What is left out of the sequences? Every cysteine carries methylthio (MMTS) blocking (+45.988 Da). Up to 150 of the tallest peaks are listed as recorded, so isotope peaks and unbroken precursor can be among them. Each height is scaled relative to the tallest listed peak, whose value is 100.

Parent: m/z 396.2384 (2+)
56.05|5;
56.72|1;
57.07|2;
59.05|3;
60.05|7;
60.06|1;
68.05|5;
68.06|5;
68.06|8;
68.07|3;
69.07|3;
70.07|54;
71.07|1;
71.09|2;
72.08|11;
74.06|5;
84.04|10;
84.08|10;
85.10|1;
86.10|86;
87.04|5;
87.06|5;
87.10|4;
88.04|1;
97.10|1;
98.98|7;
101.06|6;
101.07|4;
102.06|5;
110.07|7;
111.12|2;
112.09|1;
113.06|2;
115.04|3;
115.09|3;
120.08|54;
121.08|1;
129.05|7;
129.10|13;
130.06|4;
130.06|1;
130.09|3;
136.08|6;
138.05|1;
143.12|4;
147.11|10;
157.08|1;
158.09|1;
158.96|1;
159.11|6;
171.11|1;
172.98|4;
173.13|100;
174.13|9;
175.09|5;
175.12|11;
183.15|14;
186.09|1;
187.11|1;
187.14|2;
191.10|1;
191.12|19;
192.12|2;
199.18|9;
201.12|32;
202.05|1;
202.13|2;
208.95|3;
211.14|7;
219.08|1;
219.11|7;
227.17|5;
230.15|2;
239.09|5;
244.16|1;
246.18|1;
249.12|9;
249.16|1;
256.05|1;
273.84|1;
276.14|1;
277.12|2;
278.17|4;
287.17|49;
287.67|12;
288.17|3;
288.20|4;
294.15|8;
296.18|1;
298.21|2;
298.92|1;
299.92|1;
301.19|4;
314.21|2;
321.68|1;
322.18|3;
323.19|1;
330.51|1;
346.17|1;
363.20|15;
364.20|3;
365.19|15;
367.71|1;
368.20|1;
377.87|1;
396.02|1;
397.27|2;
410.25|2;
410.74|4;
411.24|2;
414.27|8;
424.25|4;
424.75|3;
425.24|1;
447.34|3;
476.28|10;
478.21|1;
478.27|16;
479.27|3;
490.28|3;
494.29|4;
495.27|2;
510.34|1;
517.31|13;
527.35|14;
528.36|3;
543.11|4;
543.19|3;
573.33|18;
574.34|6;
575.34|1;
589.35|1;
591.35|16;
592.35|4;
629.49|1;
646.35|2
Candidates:
#1 SLILAM[Oxidation]K, 0.98
Monoisotopic mass: 790.4623 Da
Precursor mass error: -0.0 ppm
Share of listed intensity explained: 40%
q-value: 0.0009
Protein: Highly divergent homeobox (HDX, Q7Z353)
Protein positions: 635-641
Order not shown by the fragments: S1-L2
What each peak is: y1 147.11 | y2 294.15 | y3 365.19 | y4 478.27 | y5 591.35 | y5++ 296.18 | b2 201.12 | b3 314.21 | y1-H2O 129.10 | y1-NH3 130.09 | y2-CH4SO 230.15 | y2-H2O 276.14 | y3-CH4SO 301.19 | y4-CH4SO 414.27 | y5-CH4SO 527.35 | a1 60.05 | a2 173.13 | internal-ILA 298.21 | K-NH3 immonium 84.08 | L/I immonium 86.10 | L/I immonium M+1 87.10 | a2 M+1 174.13 | b2 M+1 202.13 | y4 M+1 479.27 | y5-CH4SO M+1 528.36 | y5 M+1 592.35

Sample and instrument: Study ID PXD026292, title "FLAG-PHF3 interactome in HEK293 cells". Species sampled: Homo sapiens. Experimental condition: strain: HEK293T; material: cells (anti-FLAG immunoprecipitate); time: 48 h after transfection; extract: glycine eluate, trypsin digest. Cleaved with trypsin. Precursors were fragmented using HCD; instrument: Q Exactive.